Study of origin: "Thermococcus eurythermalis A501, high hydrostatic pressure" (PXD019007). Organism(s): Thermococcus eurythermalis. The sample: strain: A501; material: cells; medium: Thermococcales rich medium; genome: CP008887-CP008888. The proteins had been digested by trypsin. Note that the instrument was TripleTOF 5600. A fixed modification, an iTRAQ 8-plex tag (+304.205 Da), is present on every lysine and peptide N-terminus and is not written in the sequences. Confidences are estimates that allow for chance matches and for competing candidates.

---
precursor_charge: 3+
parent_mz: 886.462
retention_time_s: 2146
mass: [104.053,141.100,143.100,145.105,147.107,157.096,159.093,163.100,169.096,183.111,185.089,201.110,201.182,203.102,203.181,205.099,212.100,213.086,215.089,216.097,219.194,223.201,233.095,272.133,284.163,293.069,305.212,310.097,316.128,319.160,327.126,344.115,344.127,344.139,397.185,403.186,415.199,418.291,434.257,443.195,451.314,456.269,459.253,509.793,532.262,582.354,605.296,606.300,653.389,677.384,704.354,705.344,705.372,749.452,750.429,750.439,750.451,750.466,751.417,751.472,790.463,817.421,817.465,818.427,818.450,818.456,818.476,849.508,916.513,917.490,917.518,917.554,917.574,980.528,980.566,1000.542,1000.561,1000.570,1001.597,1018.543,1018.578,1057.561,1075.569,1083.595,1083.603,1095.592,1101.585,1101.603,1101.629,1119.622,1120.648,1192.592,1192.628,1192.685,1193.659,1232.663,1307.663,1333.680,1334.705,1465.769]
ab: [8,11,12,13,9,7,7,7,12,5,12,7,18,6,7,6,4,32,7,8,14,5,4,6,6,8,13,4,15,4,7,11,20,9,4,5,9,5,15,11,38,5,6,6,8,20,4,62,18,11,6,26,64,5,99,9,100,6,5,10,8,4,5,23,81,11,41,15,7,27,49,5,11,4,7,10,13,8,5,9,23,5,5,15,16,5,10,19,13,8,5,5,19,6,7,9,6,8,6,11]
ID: EGDVLVTTMTNPDMVPAMK
Confidence in the match: 99%
Next best: nothing close
PTMs: only the fixed ones; Elemental formula: C100[13C]14H193N27[15N]2O36S3; Theoretical neutral mass: 2656.3736 Da; Explained intensity: 41%; Bond coverage: 16 of 18; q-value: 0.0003; Taxon: Thermococcus eurythermalis
Matched peaks: 750.451 y4, 705.372 b4, 606.300 b3, 917.518 b6, 451.314 y1, 1018.578 b7, 582.354 y2, 344.127 internal PDM, 1101.603 b8-H2O, 1192.628 y8, 653.389 y3, 434.257 b1, 849.508 y5, 305.212 cleaved tag, 1000.561 b7-H2O, 1465.769 b11, 818.456 b5, 443.195 internal PDMV, 1232.663 b9-H2O, 1333.680 b10-H2O, 104.053 immonium M, 790.463 a5, 1119.622 b8, 980.566 y6, 704.354 y10^2, 1095.592 y7